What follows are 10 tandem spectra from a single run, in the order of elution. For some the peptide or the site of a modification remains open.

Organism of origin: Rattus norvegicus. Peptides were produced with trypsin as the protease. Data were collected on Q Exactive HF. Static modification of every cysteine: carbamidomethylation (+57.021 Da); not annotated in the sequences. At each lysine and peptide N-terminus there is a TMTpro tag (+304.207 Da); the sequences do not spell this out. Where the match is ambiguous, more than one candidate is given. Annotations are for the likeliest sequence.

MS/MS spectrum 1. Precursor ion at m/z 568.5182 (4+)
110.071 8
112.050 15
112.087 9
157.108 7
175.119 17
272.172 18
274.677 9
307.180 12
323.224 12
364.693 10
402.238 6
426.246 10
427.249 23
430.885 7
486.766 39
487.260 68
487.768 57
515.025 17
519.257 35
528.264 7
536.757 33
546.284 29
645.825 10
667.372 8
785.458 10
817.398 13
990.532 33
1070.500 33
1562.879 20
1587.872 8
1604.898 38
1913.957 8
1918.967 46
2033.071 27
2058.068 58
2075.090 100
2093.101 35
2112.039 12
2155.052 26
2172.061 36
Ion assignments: 110.07 [imm H], 112.09 [imm R-17], 157.11 [y1-18], 175.12 [y1], 272.17 [y2], 274.68 [b2^2], 307.18 [y5^2], 364.69 [y6^2], 430.89 [y11^3], 645.83 [y11^2]
Rank 1: SRS[+79.9663]VS[+79.9663]PHRGDDQGRPR (confidence 75%); else S[+79.9663]RSVS[+79.9663]PHRGDDQGRPR (confidence 10%)

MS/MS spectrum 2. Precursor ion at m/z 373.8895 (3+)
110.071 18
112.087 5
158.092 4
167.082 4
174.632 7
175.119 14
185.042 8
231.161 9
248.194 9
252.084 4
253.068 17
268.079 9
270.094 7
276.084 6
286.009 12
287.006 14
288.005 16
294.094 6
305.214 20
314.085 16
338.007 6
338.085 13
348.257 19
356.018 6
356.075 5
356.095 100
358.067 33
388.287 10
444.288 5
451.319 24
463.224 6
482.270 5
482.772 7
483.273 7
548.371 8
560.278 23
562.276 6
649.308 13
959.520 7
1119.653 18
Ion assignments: 112.09 [imm R-17], 158.09 [y1-17], 175.12 [y1], 231.16 [b1^2], 305.21 [intact tag], 463.22 [y5], 560.28 [y6], 1119.65 [p]
Rank 1: RVPGSSGR (confidence 90%)
Monoisotopic mass: 1118.6481 Da | Mass error: -1.3 ppm

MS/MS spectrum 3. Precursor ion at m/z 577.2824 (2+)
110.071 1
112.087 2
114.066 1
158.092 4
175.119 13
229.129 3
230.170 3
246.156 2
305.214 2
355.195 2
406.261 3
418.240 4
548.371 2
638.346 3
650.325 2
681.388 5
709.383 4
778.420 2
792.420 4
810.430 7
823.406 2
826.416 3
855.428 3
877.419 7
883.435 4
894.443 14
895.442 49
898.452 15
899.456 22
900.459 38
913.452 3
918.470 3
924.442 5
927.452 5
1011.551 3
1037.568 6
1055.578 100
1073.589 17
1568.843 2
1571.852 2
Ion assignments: 112.09 [imm R-17], 158.09 [y1-17], 175.12 [y1], 229.13 [y2-17], 246.16 [y2], 305.21 [intact tag], 406.26 [b1], 418.24 [y4], 638.35 [b3-98], 650.33 [y6-98], 709.38 [b4-98], 810.43 [b5-98]
Rank 1: TYS[+79.9663]ATAR (confidence 90%)
Monoisotopic mass: 1152.5501 Da | Mass error: +0.1 ppm

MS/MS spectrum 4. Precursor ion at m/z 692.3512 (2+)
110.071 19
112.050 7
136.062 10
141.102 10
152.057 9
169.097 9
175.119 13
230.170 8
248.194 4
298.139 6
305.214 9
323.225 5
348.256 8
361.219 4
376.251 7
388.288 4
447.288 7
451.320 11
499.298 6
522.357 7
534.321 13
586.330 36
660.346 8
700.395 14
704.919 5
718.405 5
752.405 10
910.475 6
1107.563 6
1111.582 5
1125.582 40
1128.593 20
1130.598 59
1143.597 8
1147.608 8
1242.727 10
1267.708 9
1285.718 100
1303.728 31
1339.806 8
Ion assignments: 175.12 [y1], 305.21 [intact tag], 348.26 [a1], 361.22 [y3], 376.25 [b1], 447.29 [b2], 534.32 [b3], 586.33 [y5], 700.40 [b5-98], 752.41 [y7-98], 910.48 [y9-98]
Rank 1: AASPS[+79.9663]PQSVR (confidence 99%)
Monoisotopic mass: 1382.6880 Da | Mass error: -0.1 ppm

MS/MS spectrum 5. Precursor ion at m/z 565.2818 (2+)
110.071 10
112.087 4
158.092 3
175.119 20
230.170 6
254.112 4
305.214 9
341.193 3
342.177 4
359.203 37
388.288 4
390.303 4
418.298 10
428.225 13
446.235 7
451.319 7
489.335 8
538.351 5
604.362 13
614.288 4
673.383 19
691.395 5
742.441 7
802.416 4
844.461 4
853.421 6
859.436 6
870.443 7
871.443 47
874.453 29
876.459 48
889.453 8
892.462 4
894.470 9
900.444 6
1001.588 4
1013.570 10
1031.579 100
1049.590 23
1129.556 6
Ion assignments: 112.09 [imm R-17], 158.09 [y1-17], 175.12 [y1], 305.21 [intact tag], 341.19 [y3-18], 342.18 [y3-17], 359.20 [y3], 390.30 [a1], 418.30 [b1], 428.23 [y4-98], 489.34 [b2], 604.36 [b3], 614.29 [y6-98], 673.38 [b4-98], 1129.56 [p]
Rank 1: LADS[+79.9663]PSR (confidence 98%)
Monoisotopic mass: 1128.5501 Da | Mass error: -0.9 ppm

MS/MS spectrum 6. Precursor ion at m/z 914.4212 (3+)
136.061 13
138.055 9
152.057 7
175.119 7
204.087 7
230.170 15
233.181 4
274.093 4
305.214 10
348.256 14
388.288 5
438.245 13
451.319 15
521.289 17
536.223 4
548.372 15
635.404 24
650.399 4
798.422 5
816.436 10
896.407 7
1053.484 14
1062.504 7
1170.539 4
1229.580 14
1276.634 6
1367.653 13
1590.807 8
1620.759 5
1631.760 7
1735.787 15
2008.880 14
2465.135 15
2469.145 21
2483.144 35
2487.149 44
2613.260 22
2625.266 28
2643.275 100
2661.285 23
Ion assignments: 305.21 [intact tag], 451.32 [y1], 521.29 [b2], 548.37 [y2], 635.40 [y3], 1053.48 [b7], 1276.63 [y10-98], 1367.65 [b10], 1590.81 [y13-98], 1620.76 [b13-98], 1735.79 [b14-98], 2008.88 [b17-98]
Rank 1: TDWSSGDASRPSS[+79.9663]DSADSPK (confidence 40%); else TDWSSGDASRPS[+79.9663]SDSADSPK (confidence 30%); else TDWSSGDASRPSSDS[+79.9663]ADSPK (confidence 15%)

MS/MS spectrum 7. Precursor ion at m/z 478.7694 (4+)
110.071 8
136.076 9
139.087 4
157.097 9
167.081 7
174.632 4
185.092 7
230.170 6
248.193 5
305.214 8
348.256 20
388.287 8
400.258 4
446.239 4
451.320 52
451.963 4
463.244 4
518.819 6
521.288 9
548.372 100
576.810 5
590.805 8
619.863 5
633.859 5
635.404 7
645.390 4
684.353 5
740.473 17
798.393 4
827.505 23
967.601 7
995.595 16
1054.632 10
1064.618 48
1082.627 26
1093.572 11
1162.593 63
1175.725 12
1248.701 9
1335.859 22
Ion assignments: 157.10 [int. PS-28], 167.08 [int. PS-18], 185.09 [int. PS], 305.21 [intact tag], 451.32 [y1], 463.24 [b5^2], 548.37 [y2], 590.81 [b8^2], 633.86 [b10-98^2], 635.40 [y3], 740.47 [b4-18], 827.51 [b5-98], 995.60 [b7-98], 1082.63 [b8-98], 1093.57 [b7], 1162.59 [b8-18]
Rank 1: RLPSS[+79.9663]PASPSPK (confidence 70%); else RLPS[+79.9663]SPASPSPK (confidence 25%)

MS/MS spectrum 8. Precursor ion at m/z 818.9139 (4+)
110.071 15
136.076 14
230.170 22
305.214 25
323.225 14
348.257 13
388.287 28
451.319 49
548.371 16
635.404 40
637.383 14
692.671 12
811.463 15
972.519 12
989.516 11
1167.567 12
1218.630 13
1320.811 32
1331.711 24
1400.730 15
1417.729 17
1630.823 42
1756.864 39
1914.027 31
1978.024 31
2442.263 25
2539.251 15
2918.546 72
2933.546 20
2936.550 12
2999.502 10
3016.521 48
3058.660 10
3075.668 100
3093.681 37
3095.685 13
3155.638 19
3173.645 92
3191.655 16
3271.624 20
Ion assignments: 305.21 [intact tag], 451.32 [y1], 635.40 [y3], 1218.63 [b8], 1320.81 [y7-98], 1331.71 [b9], 1400.73 [b10-18], 1630.82 [b12], 1756.86 [b14-98]
Rank 1: SPDRTEEVLSPDGS[+79.9663]PSKS[+79.9663]PSK (confidence 60%); else SPDRTEEVLS[+79.9663]PDGSPSKS[+79.9663]PSK (confidence 15%); else SPDRTEEVLSPDGS[+79.9663]PS[+79.9663]KSPSK (confidence 10%)

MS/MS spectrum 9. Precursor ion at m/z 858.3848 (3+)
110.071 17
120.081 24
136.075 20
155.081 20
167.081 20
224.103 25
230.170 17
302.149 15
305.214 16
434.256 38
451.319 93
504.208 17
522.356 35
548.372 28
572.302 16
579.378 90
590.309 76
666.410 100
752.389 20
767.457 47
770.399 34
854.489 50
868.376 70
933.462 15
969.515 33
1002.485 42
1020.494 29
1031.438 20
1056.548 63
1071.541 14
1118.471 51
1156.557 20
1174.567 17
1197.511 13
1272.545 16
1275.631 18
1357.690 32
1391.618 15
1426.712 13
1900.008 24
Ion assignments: 120.08 [imm F], 136.08 [imm Y], 155.08 [int. PG], 302.15 [int. PGF], 305.21 [intact tag], 434.26 [b1], 451.32 [y1], 504.21 [int. PGFSD], 522.36 [y2], 579.38 [y3], 590.31 [b3-98], 666.41 [y4], 767.46 [y5], 854.49 [y6], 868.38 [b5-18], 969.52 [y7], 1031.44 [b6-18], 1056.55 [y8], 1118.47 [b7-98], 1272.55 [b9-98], 1357.69 [y11], 1426.71 [y12-98]
Rank 1: ESS[+79.9663]PTYS[+79.9663]PGFSDSTSGAK (confidence 60%); else ESS[+79.9663]PT[+79.9663]YSPGFSDSTSGAK (confidence 20%); else ES[+79.9663]SPTYS[+79.9663]PGFSDSTSGAK (confidence 5%)

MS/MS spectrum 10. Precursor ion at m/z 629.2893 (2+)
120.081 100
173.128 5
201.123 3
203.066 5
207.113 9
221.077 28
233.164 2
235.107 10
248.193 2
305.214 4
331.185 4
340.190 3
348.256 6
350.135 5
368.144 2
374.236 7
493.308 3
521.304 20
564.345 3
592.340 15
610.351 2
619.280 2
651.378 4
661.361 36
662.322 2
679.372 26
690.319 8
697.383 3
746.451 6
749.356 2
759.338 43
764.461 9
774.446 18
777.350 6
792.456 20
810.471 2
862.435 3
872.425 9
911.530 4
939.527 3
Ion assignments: 120.08 [imm F], 173.13 [int. SL-28], 201.12 [int. SL], 203.07 [y2-18], 207.11 [int. FS-28], 221.08 [y2], 235.11 [int. FS], 305.21 [intact tag], 350.14 [y3-18], 368.14 [y3], 521.30 [b2-98], 592.34 [b3-98], 619.28 [b2], 662.32 [a3], 679.37 [b4-98], 690.32 [b3], 749.36 [a4], 759.34 [b4-18], 777.35 [b4], 792.46 [b5-98], 872.43 [b5-18], 939.53 [b6-98]
Rank 1: S[+79.9663]FASLFSD (confidence 99%)
Monoisotopic mass: 1256.5651 Da | Mass error: -0.8 ppm